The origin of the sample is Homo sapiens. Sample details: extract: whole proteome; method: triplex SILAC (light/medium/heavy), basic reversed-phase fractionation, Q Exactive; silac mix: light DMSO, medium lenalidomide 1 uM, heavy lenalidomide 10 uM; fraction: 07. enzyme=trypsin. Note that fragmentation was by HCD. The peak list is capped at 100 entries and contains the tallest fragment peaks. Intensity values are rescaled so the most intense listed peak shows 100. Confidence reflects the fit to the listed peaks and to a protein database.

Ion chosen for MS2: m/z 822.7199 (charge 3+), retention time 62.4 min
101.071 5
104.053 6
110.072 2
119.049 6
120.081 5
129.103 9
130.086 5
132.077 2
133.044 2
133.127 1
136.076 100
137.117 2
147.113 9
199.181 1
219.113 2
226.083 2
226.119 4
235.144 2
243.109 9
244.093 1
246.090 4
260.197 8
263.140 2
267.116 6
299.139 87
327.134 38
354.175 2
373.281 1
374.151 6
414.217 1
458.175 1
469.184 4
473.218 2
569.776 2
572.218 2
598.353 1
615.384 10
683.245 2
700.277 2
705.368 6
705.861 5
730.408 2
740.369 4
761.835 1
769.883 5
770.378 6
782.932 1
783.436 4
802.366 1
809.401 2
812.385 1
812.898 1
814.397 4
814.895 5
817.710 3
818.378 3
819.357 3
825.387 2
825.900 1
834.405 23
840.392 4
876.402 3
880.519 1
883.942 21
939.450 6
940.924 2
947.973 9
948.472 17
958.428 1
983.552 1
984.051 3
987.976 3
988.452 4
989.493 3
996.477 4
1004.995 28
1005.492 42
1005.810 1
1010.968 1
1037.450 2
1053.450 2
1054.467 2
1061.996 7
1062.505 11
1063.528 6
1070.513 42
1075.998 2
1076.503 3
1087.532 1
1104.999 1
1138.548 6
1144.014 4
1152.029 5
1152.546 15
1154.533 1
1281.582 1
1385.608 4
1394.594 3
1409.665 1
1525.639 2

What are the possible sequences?
- YYMNQVEETRYC(+57.02)VDQNLLK (confidence 99%)

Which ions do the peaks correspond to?
101.071 Q immonium | 104.053 M immonium | 129.103 y1-H2O+ | 130.086 y1-NH3+ | 133.044 C(cam) immonium | 136.076 Y immonium | 147.113 y1+ | 243.109 internal NQ | 244.093 internal DQ | 246.090 internal MN | 260.197 y2+ | 299.139 a2+ | 327.134 b2+ | 373.281 y3+ | 374.151 internal MNQ | 458.175 b3+ | 473.218 internal MNQV | 572.218 b4+ | 598.353 y5-NH3+ | 615.384 y5+ | 683.245 b5-NH3+ | 700.277 b5+ | 705.368 y11++ | 730.408 y6+ | 769.883 y12++ | 770.378 y12++ iso1 | 825.900 y13-NH3++ | 834.405 y13++ | 883.942 y14++ | 939.450 y15-NH3++ | 947.973 y15++ | 948.472 y15++ iso1 | 996.477 y16-NH3++ | 1004.995 y16++ | 1005.492 y16++ iso1 | 1061.996 y17-NH3++ | 1062.505 y17-NH3++ iso1 | 1070.513 y17++

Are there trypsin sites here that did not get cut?
The enzyme failed to cut after R10, giving a count of 1.